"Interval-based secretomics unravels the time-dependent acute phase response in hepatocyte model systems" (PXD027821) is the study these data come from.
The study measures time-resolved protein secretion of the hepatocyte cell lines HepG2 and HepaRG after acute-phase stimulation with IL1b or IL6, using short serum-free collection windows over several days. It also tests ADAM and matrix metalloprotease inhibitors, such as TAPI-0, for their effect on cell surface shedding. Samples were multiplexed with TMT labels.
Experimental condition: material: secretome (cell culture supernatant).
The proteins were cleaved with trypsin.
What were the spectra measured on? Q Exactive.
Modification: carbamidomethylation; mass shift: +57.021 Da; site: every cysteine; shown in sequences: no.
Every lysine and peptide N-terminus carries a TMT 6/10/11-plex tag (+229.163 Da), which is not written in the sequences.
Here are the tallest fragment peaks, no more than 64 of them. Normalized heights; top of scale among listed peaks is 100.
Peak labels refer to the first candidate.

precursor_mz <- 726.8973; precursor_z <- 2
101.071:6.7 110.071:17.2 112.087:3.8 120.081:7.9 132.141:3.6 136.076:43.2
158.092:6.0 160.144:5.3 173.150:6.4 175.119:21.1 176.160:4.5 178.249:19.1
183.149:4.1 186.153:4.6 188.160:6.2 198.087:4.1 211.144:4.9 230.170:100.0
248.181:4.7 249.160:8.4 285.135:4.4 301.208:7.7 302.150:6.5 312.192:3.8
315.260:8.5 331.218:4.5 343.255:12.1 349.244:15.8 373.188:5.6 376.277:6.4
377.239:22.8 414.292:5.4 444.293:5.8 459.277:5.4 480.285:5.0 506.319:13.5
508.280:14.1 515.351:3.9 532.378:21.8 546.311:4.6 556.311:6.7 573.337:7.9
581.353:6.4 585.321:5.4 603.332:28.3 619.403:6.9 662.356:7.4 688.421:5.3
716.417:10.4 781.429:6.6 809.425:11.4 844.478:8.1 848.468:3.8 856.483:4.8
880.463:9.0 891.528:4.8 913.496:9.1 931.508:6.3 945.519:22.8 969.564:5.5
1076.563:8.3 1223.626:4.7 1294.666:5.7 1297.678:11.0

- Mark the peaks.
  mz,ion
175.12,y1 +R
573.34,y5
848.47,y8 +GFA
945.52,y9 +P
1076.56,y10 +M
377.24,b1 +F
508.28,b2 +M
662.36,b4 +PG
809.43,b5 +F
880.46,b6 +A
158.09,y1-NH3
556.31,y5-NH3
349.24,a1
480.29,a2
781.43,a5
302.15,internal PGF
312.19,internal PLT
373.19,internal PGFA
112.09,imm(R-NH3)
120.08,imm(F)
230.17,whole tag

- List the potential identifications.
  #1 FMPGFAPLTSR	near certain

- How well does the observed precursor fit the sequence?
  Expected m/z 726.8972; deviation +0.2 ppm.